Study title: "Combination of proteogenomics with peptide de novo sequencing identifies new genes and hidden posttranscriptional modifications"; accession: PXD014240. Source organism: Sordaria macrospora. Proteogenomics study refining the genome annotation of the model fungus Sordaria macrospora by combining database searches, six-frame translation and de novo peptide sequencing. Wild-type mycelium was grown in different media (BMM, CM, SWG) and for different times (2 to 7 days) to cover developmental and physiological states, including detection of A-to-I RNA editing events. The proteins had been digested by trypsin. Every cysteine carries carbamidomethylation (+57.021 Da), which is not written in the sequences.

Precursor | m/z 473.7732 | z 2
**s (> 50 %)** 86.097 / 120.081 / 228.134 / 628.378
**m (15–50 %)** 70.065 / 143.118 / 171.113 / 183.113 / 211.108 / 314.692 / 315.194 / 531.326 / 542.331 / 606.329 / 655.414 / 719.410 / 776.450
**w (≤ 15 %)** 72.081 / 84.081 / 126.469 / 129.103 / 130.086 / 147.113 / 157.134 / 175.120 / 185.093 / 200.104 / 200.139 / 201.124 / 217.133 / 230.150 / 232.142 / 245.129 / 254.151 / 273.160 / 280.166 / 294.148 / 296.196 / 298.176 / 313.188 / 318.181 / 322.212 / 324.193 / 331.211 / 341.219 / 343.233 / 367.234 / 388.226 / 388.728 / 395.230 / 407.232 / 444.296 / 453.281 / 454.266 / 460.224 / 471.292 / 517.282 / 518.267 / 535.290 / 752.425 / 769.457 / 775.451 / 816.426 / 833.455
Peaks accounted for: 147.113 y1 +K, 294.148 y2 +M(ox), 407.232 y3 +L, 535.290 y4 +Q, 606.329 y5 +A, 719.410 y6 +L, 833.455 y7 +N, 228.134 b2 +LN, 341.219 b3 +L, 129.103 y1-H2O, 130.086 y1-NH3, 230.150 y2-CH4SO, 343.233 y3-CH4SO, 471.292 y4-CH4SO, 517.282 y4-H2O, 518.267 y4-NH3, 542.331 y5-CH4SO, 655.414 y6-CH4SO, 769.457 y7-CH4SO, 816.426 y7-NH3, 211.108 b2-NH3, 324.193 b3-NH3, 395.230 b4-NH3, 200.139 a2, 313.188 int LAQ, 460.224 int AQLM(ox), 84.081 immonium K-NH3, 86.097 immonium L/I
Ranking:
- LNLAQLM(ox)K (0.99)
Calculated monoisotopic mass: 945.5317 Da | Share of listed intensity explained: 45% | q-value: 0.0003 | From protein: Dihydrolipoyl dehydrogenase (SMACR_08297, A0A8S8ZJB7) | Position in protein: 115-122 | Organism: Sordaria macrospora | Measured neutral mass: 945.532 Da | Stretches of unproven order: none